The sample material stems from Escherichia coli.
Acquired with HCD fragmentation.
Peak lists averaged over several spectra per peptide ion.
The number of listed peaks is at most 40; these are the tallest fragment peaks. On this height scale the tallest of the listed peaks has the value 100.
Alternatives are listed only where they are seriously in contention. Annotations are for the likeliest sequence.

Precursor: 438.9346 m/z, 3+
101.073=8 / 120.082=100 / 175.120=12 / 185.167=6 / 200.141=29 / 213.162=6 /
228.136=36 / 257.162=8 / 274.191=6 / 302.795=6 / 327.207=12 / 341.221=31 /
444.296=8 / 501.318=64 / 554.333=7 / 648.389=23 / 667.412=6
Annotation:
175.120	y1
274.191	y2
444.296	y4
501.318	y5
648.389	y6
228.136	b2
341.221	b3
554.333	b5
257.162	y2-NH3
101.073	a1
200.141	a2
185.167	internal VL-CO
213.162	internal VL
327.207	internal LVN
120.082	imm(F)
Possible peptides:
1) (cam)-AVLVNIFGGIVR	99%
Elemental formula: C61H103N17O15
Theoretical neutral mass: 1313.7820 Da
Intensity explained: 97%
Bonds covered: 8 of 11
Source protein: Succinate--CoA ligase [ADP-forming] subunit beta (sucC, P0A836)
Residues: 313-324
Organism: Escherichia coli